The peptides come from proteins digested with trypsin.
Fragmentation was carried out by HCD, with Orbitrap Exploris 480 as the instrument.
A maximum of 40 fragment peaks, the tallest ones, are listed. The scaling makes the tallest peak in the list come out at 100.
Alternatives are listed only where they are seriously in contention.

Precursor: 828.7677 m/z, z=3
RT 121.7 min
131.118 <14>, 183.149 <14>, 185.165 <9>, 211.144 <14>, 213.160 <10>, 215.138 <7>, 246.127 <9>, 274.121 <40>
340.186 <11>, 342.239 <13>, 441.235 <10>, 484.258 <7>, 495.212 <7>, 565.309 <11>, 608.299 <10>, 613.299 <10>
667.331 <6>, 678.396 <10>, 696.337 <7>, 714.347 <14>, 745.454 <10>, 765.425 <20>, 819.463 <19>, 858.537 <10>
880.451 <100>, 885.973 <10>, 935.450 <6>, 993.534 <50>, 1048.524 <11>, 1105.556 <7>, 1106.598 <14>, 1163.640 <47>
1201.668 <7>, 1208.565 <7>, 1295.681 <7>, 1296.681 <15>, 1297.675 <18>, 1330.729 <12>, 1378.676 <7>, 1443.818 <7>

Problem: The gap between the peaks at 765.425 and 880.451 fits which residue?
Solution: The spacing comes out at 115.026. That corresponds to asparagine (N) with deamidation, residue mass 115.027.

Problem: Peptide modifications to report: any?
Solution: Yes, list carbamidomethylation on C2 and deamidation on N16.

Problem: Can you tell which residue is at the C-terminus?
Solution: Arginine, symbol R.

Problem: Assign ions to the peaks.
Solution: 183.15 = int(PI-CO); 211.14 = int(PI); 246.13 = a2; 274.12 = b2; 340.19 = int(PIE); 441.24 = int(PIET); 484.26 = b4; 565.31 = y5; 608.30 = int(PEGPNI); 613.30 = b5; 667.33 = int(PIETPE); 678.40 = y6; 696.34 = b6-H2O; 714.35 = b6; 765.43 = y7; 880.45 = y8; 885.97 = y17 2+; 993.53 = y9; 1163.64 = y11; 1208.57 = b11; 1378.68 = b13

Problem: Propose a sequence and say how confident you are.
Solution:
* IC(cam)PIETPEGPNIGLIN(deam)SLATFAR - 0.99